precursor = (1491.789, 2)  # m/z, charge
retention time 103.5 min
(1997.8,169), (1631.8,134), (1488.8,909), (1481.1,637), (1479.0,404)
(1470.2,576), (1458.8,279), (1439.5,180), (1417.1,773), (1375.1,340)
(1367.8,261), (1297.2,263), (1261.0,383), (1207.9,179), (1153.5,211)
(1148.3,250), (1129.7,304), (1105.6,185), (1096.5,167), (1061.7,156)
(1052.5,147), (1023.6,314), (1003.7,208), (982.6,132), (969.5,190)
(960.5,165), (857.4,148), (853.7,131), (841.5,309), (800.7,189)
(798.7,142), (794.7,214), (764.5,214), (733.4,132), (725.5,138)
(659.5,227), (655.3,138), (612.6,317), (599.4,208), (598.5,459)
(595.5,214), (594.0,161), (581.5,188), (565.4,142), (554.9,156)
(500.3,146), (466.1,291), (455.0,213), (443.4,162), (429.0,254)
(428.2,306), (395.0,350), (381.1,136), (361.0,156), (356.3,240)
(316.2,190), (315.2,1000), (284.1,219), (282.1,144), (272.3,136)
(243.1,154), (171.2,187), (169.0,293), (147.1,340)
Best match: ADAVLELEQPDAVLIYGDTNSGLAVIPAK
Match confidence: high
Mods: none
Formula: C133H216N32O45
Explained intensity: 21%
Backbone bonds with an ion: 6 of 28
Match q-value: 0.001
Protein match: UDP-N-acetylglucosamine 2-epimerase (TK0001_1609, A0A2N9ALI2)
Species: Methylorubrum extorquens
Precursor neutral mass: 2981.563 Da
Order not shown by the fragments: A1-E8, Q9-V13, L14-L23, A24-V25, P27-A28
Ion assignments: y3 at 315.2, y6 at 598.5, y1 at 147.1, b8 at 841.5, y4 at 428.2, b2-H2O at 169.0, a11 at 1153.5, b9 or y10 at 969.5, y6-NH3 or b6-H2O at 581.5, y11-H2O at 1052.5, y16 at 1631.8

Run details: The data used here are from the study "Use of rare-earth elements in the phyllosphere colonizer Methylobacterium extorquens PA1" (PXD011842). The sample is from Methylorubrum extorquens PA1. Recorded for this sample: strain: PA1; material: bacterial cells. Proteins were cut into peptides with trypsin. Instrument: Orbitrap Fusion (fragmentation by HCD). Fragment masses are of low resolution, good to about 0.5 m/z.